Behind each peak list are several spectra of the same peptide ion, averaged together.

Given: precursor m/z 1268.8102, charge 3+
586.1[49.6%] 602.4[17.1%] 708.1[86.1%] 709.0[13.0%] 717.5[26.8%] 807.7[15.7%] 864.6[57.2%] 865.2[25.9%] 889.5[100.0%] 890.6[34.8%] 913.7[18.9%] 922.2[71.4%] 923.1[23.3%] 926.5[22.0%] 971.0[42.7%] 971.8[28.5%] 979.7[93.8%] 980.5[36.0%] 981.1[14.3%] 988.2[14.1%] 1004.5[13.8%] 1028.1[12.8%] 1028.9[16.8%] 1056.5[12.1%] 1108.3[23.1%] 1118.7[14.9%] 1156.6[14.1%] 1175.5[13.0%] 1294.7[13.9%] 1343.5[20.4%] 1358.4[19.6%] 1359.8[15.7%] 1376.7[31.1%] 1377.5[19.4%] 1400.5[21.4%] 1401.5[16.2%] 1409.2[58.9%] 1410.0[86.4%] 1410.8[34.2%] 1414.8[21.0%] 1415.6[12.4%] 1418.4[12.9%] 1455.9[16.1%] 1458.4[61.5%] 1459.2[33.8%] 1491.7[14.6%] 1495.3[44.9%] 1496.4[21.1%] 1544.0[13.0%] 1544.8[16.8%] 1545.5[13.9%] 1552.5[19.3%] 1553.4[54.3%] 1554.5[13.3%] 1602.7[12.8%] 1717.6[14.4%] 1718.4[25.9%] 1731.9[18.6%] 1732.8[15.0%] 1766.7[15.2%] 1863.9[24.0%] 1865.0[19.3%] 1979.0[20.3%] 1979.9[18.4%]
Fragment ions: 602.4 y5; 717.5 y6; 889.5 y8; 1004.5 y9; 1118.7 y10; 1376.7 y12; 1491.7 y13; 926.5 b7; 586.1 b9^2+; 1414.8 b11; 708.1 b11^2+; 913.7 b14^2+; 971.0 b15^2+; 1028.9 b16^2+; 1458.4 b23^2+; 1544.8 b25^2+; 864.6 b14-98^2+; 922.2 b15-98^2+; 979.7 b16-98^2+; 1410.0 b23-98^2+; 1553.4 b26-98^2+; 1718.4 b29-98^2+; 1766.7 b30-98^2+; 890.6 y8 isotope; 1377.5 y12 isotope; 1415.6 b11 isotope
Likeliest peptide: [+28.0313]-RREEVVEEDEDS[+79.9663]EDDDQ[+0.9840]EDEENDGDDESNPK[+28.0313] - 45%; or [+28.0313]-RREEVVEEDEDS[+79.9663]EDDDQEDEEN[+0.9840]DGDDESNPK[+28.0313] - 45%
Same sequence; the site is what is uncertain.
From protein: DDT domain-containing protein DDR4 (DDR4, F4IDY7)
Protein positions: 74-104
Species: Arabidopsis thaliana

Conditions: Organism of origin: Arabidopsis thaliana. Acquired with CID fragmentation. MS2 resolution: low (0.5 m/z tolerance).